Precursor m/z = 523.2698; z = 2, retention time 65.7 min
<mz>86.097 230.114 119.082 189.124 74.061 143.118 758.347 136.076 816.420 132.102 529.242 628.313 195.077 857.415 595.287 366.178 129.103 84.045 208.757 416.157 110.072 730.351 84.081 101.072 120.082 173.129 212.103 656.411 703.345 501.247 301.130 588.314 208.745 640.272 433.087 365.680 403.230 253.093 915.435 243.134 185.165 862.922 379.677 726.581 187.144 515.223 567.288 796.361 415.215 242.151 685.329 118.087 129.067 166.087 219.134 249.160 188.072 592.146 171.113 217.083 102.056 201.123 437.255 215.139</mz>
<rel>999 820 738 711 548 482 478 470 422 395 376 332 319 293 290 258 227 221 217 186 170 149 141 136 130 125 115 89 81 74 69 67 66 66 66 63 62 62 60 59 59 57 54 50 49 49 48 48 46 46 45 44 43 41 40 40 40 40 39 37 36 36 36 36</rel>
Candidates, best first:
* TQIDHYVGI, 0.99
Mods: none; Calculated monoisotopic mass: 1044.5240 Da; Precursor mass error: +1.0 ppm; Explained intensity: 65%; Backbone bonds with an ion: 7 of 8; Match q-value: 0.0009; Protein: Reticulon-3 (RTN3, O95197); Location: 999-1007; Taxon: Homo sapiens; Neutral mass: 1044.525 Da
Peak identities: 74.061 [a1] | 84.045 [immonium Q-NH3] | 86.097 [immonium L/I] | 101.072 [immonium Q] | 110.072 [immonium H] | 132.102 [y1] | 136.076 [immonium Y] | 171.113 [y2-H2O] | 189.124 [y2] | 212.103 [b2-H2O] | 230.114 [b2] | 242.151 [internal QI] | 253.093 [internal DH] | 301.130 [internal HY] | 366.178 [internal IDH] | 379.677 [b6^2] | 416.157 [internal DHY] | 515.223 [internal DHYV] | 529.242 [internal IDHY] | 567.288 [a5] | 588.314 [y5] | 595.287 [b5] | 685.329 [y6-H2O] | 703.345 [y6] | 730.351 [a6] | 758.347 [b6] | 816.420 [y7] | 857.415 [b7]

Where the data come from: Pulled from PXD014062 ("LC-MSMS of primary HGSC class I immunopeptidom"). Source organism: Homo sapiens. Conditions of this sample: material: ovarian tumor tissue; clinical group: high-grade serous ovarian carcinoma; extract: MHC class I immunoprecipitated peptides (W6/32). No protease digestion was performed before the peptides were measured. MS used: Q Exactive HF.